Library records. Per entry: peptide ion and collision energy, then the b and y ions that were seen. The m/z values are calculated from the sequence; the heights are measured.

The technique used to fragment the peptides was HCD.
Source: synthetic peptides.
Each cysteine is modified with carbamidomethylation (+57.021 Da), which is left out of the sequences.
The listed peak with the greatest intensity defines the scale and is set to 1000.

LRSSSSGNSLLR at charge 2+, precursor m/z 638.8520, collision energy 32
(175.119 : 970) y1
(270.192 : 270) b2
(288.203 : 90) y2
(357.224 : 70) b3
(395.196 : 40) b8(2+)
(401.287 : 80) y3
(438.712 : 200) b9(2+)
(444.257 : 40) b4
(488.319 : 70) y4
(495.254 : 50) b10(2+)
(531.289 : 30) b5
(551.796 : 20) b11(2+)
(582.310 : 180) y11(2+)
(602.362 : 40) y5
(659.383 : 150) y6
(675.342 : 50) b7
(746.416 : 190) y7
(789.385 : 130) b8
(833.448 : 230) y8
(876.417 : 290) b9
(920.480 : 260) y9
(989.501 : 460) b10
(1007.512 : 1000) y10
(1102.585 : 380) b11

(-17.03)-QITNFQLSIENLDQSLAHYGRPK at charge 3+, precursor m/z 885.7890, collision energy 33
(147.113 : 70) y1
(225.123 : 110) b2
(244.166 : 120) y2
(326.171 : 340) b3
(379.209 : 30) y6(2+)
(400.267 : 30) y3
(414.727 : 30) y7(2+)
(440.214 : 520) b4
(457.288 : 350) y4
(514.785 : 30) y9(2+)
(578.815 : 180) y10(2+)
(587.282 : 1000) b5
(620.352 : 370) y5
(636.328 : 110) y11(2+)
(692.870 : 70) y12(2+)
(715.341 : 80) b6
(749.892 : 250) y13(2+)
(757.410 : 490) y6
(814.413 : 420) y14(2+)
(828.448 : 430) y7
(870.955 : 380) y15(2+)
(915.457 : 450) b8
(941.532 : 140) y8
(971.013 : 740) y17(2+)
(1018.508 : 90) b18(2+)
(1028.564 : 200) y9
(1035.042 : 340) y18(2+)
(1108.577 : 150) y19(2+)
(1156.622 : 270) y10
(1271.649 : 250) y11
(1272.664 : 160) y22(2+)
(1384.733 : 100) y12
(1498.776 : 90) y13
(1627.819 : 70) y14

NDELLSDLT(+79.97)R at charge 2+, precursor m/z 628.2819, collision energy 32
(175.119 : 210) y1
(230.077 : 810) b2
(359.120 : 1000) b3
(469.217 : 70) y3
(472.204 : 290) b4
(584.244 : 110) y4
(671.276 : 620) y5
(784.360 : 700) y6
(897.444 : 400) y7
(1026.487 : 180) y8

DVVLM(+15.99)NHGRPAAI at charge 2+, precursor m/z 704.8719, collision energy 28
(132.102 : 20) y1
(203.139 : 50) y2
(215.103 : 630) b2
(314.171 : 720) b3
(361.209 : 20) y7(2+)
(371.229 : 470) y4
(418.230 : 20) y8(2+)
(427.255 : 230) b4
(491.748 : 290) y9(2+)
(519.761 : 150) b9(2+)
(527.330 : 130) y5
(548.290 : 1000) y10(2+)
(568.287 : 30) b10(2+)
(574.291 : 110) b5
(584.352 : 680) y6
(597.824 : 970) y11(2+)
(603.806 : 370) b11(2+)
(639.325 : 740) b12(2+)
(647.358 : 310) y12(2+)
(688.333 : 50) b6
(721.410 : 410) y7
(825.392 : 180) b7
(835.453 : 470) y8
(882.414 : 60) b8
(982.489 : 380) y9
(1038.515 : 340) b9
(1095.573 : 330) y10
(1194.641 : 60) y11

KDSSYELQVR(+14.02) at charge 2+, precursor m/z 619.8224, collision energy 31
(189.135 : 180) y1
(244.129 : 170) b2
(288.203 : 50) y2
(331.161 : 50) b3
(416.262 : 100) y3
(418.193 : 20) b4
(529.346 : 210) y4
(658.388 : 280) y5
(710.299 : 50) b6
(821.452 : 280) y6
(823.383 : 50) b7
(908.484 : 270) y7
(951.442 : 20) b8
(995.516 : 730) y8
(1050.510 : 20) b9
(1110.543 : 1000) y9

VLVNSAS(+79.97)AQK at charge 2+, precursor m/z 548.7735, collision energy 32
(147.113 : 160) y1
(213.160 : 1000) b2
(275.171 : 50) y2
(312.228 : 60) b3
(346.208 : 80) y3
(513.207 : 130) y4
(584.244 : 30) y5
(671.276 : 140) y6
(785.319 : 370) y7
(884.387 : 400) y8
(997.471 : 70) y9

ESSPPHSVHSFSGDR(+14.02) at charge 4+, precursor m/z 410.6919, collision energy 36
(189.135 : 710) y1
(361.183 : 290) y3
(381.516 : 80) y10(3+)
(410.191 : 270) y7(2+)
(411.193 : 60) b8(2+)
(413.867 : 140) y11(3+)
(446.218 : 30) y12(3+)
(448.215 : 1000) y4
(459.725 : 10) y8(2+)
(503.241 : 130) y9(2+)
(571.771 : 370) y10(2+)
(595.283 : 540) y5
(620.297 : 310) y11(2+)
(668.823 : 20) y12(2+)
(682.315 : 940) y6
(819.374 : 440) y7
(918.443 : 230) y8
(1005.475 : 490) y9
(1142.534 : 30) y10

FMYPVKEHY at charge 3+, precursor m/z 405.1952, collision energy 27
(182.081 : 110) y1
(279.116 : 70) b2
(319.140 : 110) y2
(338.177 : 10) y5(2+)
(386.703 : 1000) y6(2+)
(442.180 : 30) b3
(448.183 : 70) y3
(468.235 : 510) y7(2+)
(533.755 : 150) y8(2+)
(539.232 : 20) b4
(576.278 : 190) y4
(675.346 : 160) y5
(772.399 : 720) y6
(935.462 : 40) y7

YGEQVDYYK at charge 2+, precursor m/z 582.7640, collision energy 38
(147.113 : 620) y1
(221.092 : 820) b2
(310.176 : 1000) y2
(350.135 : 240) b3
(473.239 : 730) y3
(478.193 : 110) b4
(577.262 : 20) b5
(588.266 : 740) y4
(687.335 : 380) y5
(692.289 : 100) b6
(815.393 : 130) y6
(855.352 : 20) b7
(944.436 : 70) y7
(1001.457 : 320) y8

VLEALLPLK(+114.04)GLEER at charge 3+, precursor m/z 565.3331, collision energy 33
(175.119 : 50) y1
(213.160 : 300) b2
(304.162 : 110) y2
(342.202 : 60) b3
(413.239 : 70) b4
(423.227 : 70) y6(2+)
(433.204 : 70) y3
(479.769 : 40) y7(2+)
(526.324 : 70) b5
(528.296 : 1000) y8(2+)
(546.288 : 40) y4
(584.838 : 190) y9(2+)
(603.310 : 350) y5
(639.408 : 30) b6
(676.898 : 20) y11(2+)
(741.420 : 20) y12(2+)
(845.448 : 130) y6
(958.532 : 50) y7
(1055.584 : 660) y8
(1168.668 : 70) y9

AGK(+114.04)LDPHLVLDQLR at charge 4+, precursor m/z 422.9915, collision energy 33
(129.066 : 160) b2
(144.605 : 20) y2(2+)
(175.119 : 780) y1
(186.106 : 40) b3(2+)
(208.634 : 20) y3(2+)
(266.148 : 30) y4(2+)
(288.203 : 1000) y2
(300.161 : 100) b5(2+)
(322.690 : 20) y5(2+)
(349.198 : 80) b9(3+)
(371.204 : 660) b3
(416.262 : 860) y3
(417.217 : 890) b7(2+)
(473.759 : 620) b8(2+)
(484.288 : 170) b4
(497.296 : 140) y8(2+)
(523.293 : 250) b9(2+)
(531.289 : 770) y4
(545.822 : 180) y9(2+)
(579.835 : 30) b10(2+)
(599.315 : 560) b5
(637.349 : 50) b11(2+)
(644.373 : 190) y5
(659.878 : 10) y11(2+)
(696.367 : 60) b6
(743.441 : 210) y6
(833.426 : 150) b7
(856.525 : 200) y7
(946.510 : 50) b8
(993.584 : 10) y8
(1045.579 : 30) b9

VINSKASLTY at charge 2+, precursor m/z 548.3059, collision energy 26
(182.081 : 360) y1
(213.160 : 380) b2
(283.129 : 260) y2
(327.203 : 50) b3
(414.235 : 20) b4
(457.769 : 50) b9(2+)
(498.772 : 40) y9(2+)
(542.330 : 20) b5
(554.282 : 10) y5
(613.367 : 20) b6
(682.377 : 50) y6
(700.399 : 40) b7
(769.409 : 120) y7
(813.483 : 160) b8
(883.452 : 1000) y8
(914.531 : 170) b9
(996.536 : 80) y9

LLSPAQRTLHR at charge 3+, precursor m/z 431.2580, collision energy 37
(175.119 : 850) y1
(227.175 : 200) b2
(312.178 : 80) y2
(405.738 : 50) y6(2+)
(425.262 : 80) y3
(441.257 : 150) y7(2+)
(489.783 : 480) y8(2+)
(526.310 : 180) y4
(533.299 : 1000) y9(2+)
(589.841 : 360) y10(2+)